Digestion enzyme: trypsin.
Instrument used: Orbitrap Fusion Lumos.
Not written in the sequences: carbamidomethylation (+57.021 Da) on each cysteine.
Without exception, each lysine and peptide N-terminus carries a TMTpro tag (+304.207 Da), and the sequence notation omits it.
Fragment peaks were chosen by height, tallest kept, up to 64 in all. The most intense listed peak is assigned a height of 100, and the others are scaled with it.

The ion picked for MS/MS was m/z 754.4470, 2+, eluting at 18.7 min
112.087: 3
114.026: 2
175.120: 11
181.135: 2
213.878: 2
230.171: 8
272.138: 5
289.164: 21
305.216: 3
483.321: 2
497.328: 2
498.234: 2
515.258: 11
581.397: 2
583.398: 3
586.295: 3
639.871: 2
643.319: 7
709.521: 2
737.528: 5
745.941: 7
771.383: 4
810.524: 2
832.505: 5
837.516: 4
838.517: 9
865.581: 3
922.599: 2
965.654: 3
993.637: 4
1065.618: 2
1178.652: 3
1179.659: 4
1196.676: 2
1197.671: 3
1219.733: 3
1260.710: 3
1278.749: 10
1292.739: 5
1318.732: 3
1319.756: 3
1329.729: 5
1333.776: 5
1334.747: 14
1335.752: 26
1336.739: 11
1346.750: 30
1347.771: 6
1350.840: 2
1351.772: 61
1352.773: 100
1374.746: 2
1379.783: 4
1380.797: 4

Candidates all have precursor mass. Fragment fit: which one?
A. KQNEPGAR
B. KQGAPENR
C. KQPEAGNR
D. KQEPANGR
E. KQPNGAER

Best fit: B

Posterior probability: 99%
Ion assignments:
112.087 immonium R-NH3
175.120 y1
272.138 y2-NH3
289.164 y2
305.216 whole tag
497.328 b4++
498.234 y4-NH3
515.258 y4
586.295 y5
643.319 y6
709.521 a1
737.528 b1
745.941 precursor-NH3++
771.383 y7
865.581 b2
922.599 b3
993.637 b4
1219.733 b6
1333.776 b7